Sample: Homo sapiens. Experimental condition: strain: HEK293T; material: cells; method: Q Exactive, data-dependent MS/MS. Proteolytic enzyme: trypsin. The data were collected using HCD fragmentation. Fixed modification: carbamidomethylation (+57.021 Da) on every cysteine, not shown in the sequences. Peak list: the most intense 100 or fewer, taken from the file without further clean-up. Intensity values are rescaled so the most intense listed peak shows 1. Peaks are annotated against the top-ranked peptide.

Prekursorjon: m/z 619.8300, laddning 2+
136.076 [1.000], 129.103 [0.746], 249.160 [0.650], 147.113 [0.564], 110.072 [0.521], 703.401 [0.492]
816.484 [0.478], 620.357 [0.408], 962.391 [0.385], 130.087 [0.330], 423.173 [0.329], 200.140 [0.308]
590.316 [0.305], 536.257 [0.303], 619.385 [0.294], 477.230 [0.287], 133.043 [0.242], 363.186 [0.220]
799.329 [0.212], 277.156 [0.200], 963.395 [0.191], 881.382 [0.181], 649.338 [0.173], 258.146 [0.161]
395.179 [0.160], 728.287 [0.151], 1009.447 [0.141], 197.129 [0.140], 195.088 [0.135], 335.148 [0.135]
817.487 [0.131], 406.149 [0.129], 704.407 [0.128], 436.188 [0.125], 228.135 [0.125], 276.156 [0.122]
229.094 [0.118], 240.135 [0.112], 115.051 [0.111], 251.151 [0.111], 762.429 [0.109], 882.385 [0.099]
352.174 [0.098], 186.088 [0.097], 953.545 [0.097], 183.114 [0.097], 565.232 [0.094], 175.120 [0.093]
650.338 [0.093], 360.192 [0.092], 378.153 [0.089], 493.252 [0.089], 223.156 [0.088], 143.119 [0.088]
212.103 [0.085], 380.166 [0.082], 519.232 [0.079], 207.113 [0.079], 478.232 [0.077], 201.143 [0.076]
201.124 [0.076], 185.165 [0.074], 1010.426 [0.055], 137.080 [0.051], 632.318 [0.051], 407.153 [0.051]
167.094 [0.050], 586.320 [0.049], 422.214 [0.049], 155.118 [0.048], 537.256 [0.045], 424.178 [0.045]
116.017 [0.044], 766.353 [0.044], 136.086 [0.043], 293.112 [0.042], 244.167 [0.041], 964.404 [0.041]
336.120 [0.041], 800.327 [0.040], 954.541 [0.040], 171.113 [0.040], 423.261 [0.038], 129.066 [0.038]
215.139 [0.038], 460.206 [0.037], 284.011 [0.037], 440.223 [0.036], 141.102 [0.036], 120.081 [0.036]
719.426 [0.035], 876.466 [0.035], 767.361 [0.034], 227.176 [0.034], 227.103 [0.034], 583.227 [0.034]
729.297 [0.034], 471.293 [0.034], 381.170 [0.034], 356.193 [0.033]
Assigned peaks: {"147.113": "y1", "276.156": "y2", "363.186": "y3", "477.230": "y4", "590.316": "y5", "703.401": "y6", "816.484": "y7", "953.545": "y8", "115.051": "b1", "229.094": "b2", "423.173": "b4", "536.257": "b5", "649.338": "b6", "762.429": "b7", "876.466": "b8", "129.103": "y1-H2O", "130.087": "y1-NH3", "258.146": "y2-H2O", "460.206": "y4-NH3", "406.149": "b4-NH3", "519.232": "b5-NH3", "632.318": "b6-NH3", "395.179": "a4", "422.214": "NGHL internal", "110.072": "imm. H", "407.153": "b4-NH3 isotope", "424.178": "b4 isotope", "478.232": "y4 isotope", "537.256": "b5 isotope", "650.338": "b6 isotope", "704.407": "y6 isotope", "817.487": "y7 isotope", "954.541": "y8 isotope"}
Rank 1: (carb)-ANGHLLLNSEK [0.99]
Calculated mass: 1237.6415 Da
Source protein: Leucine--tRNA ligase, cytoplasmic (LARS1, Q9P2J5)
Residues: 706-716